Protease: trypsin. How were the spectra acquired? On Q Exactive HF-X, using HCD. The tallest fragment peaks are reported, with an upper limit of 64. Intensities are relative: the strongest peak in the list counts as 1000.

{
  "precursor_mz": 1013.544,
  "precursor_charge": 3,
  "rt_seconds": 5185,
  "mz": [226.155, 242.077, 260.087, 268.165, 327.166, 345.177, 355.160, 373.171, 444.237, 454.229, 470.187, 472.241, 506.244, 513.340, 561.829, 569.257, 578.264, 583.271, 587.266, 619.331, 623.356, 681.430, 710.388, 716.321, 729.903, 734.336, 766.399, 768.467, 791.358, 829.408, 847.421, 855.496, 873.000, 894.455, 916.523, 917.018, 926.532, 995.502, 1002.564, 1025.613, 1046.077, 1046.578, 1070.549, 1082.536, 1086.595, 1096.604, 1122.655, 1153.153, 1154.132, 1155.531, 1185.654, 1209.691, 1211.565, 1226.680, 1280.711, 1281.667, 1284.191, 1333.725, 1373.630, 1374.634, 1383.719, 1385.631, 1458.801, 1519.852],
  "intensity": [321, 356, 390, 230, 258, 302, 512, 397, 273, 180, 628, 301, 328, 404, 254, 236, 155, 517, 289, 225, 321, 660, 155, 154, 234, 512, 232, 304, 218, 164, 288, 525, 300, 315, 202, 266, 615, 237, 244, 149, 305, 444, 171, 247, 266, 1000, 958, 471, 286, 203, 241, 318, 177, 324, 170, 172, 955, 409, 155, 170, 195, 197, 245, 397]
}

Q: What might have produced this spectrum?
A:
#1 N(deam)GSLVDFITSTASPKPAAASPVASSPAPVAVK: confident, 98%

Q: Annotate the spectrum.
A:
- 1096.604: y24++
- 1122.655: y12
- 1284.191: y27++
- 681.430: y7
- 926.532: y10
- 855.496: y9
- 355.160: b4-H2O
- 734.336: b7
- 1153.153: y25++
- 1046.578: y23++ isotope
- 1333.725: y28++
- 513.340: y5
- 373.171: b4
- 1519.852: y17
- 260.087: b3
- 242.077: b3-H2O
- 1226.680: y26++
- 226.155: int(PK)
- 1209.691: y13
- 1046.077: y23++
- 768.467: y8
- 345.177: a4
- 472.241: b5
- 873.000: y19++
- 587.266: b6
- 847.421: b8
- 917.018: y20++ isotope
- 327.166: int(AASP)
- 561.829: y12++
- 1002.564: y22++
- 569.257: b6-H2O
- 268.165: int(PVA)
- 916.523: y20++
- 454.229: b5-H2O
- 1374.634: b14-NH3
- 1280.711: y14
- 829.408: b8-H2O
- 716.321: b7-H2O

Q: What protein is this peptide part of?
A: Uncharacterized protein (Esi_0042_0127, D7G0T4), residues 191 to 222.

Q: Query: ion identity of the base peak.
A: You are looking at y24++ at m/z 1096.604, which corresponds to the last 24 residues (TSTASPKPAAASPVASSPAPVAVK), charge 2+.